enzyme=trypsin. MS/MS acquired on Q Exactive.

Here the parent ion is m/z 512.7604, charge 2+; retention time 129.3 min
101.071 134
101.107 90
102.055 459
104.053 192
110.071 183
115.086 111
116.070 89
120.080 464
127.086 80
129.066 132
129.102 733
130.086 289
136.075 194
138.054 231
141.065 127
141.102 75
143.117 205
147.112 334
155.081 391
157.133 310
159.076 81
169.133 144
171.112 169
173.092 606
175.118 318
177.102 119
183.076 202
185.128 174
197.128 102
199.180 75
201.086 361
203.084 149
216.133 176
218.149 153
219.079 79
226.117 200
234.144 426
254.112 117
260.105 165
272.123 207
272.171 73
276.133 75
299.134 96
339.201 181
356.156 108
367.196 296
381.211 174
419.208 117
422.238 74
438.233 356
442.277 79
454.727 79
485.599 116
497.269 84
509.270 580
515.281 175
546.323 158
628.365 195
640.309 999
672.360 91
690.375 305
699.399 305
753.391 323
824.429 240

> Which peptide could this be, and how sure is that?
EAALMAGFSK (99%)

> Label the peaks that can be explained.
[(101.07, "AG-CO internal"), (101.11, "imm. K"), (102.06, "a1"), (104.05, "imm. M"), (120.08, "imm. F"), (129.07, "AG internal"), (129.10, "y1-H2O"), (130.09, "y1-NH3"), (147.11, "y1"), (157.13, "AL-CO internal"), (173.09, "a2"), (183.08, "b2-H2O"), (185.13, "AL internal"), (201.09, "b2"), (203.08, "MA internal"), (216.13, "y2-H2O"), (234.14, "y2"), (254.11, "b3-H2O"), (260.11, "MAG internal"), (272.12, "b3"), (276.13, "AGF internal"), (367.20, "b4-H2O"), (381.21, "y3"), (438.23, "y4"), (509.27, "y5"), (640.31, "y6"), (753.39, "y7"), (824.43, "y8")]